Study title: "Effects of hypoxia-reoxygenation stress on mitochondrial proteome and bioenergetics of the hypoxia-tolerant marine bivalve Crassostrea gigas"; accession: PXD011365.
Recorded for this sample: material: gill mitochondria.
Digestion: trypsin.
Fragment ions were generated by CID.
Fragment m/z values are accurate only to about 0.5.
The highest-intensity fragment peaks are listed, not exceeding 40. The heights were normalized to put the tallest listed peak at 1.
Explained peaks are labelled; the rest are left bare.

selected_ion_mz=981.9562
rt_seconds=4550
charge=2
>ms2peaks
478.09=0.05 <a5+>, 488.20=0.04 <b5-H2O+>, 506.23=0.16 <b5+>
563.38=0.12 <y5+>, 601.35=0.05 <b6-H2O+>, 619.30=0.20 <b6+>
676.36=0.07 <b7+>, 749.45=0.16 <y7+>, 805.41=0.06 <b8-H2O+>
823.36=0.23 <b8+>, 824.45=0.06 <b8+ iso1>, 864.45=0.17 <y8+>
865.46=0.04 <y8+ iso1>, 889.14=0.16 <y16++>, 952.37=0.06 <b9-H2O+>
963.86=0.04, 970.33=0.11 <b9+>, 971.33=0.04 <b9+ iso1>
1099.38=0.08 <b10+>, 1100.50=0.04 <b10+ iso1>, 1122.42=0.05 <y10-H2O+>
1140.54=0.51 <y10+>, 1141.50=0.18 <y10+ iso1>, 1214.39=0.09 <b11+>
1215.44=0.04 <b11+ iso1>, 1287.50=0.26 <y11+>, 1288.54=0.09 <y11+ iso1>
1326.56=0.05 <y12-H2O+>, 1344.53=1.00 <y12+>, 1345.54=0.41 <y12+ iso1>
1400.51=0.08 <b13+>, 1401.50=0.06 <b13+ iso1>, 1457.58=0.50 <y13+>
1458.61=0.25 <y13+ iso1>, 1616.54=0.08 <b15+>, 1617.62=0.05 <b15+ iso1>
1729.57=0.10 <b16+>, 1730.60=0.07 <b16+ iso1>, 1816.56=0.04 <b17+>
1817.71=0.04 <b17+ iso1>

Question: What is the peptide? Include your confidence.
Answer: ADYGVIGFFEDGESELSK (confidence 99%)

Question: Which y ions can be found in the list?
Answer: y5, y7, y8, y10, y11, y12, y13 and y16.

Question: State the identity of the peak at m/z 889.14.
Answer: It is y16++ at m/z 889.14: the last 16 residues (YGVIGFFEDGESELSK), charge 2+.

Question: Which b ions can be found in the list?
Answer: b5, b6, b7, b8, b9, b10, b11, b13, b15, b16 and b17.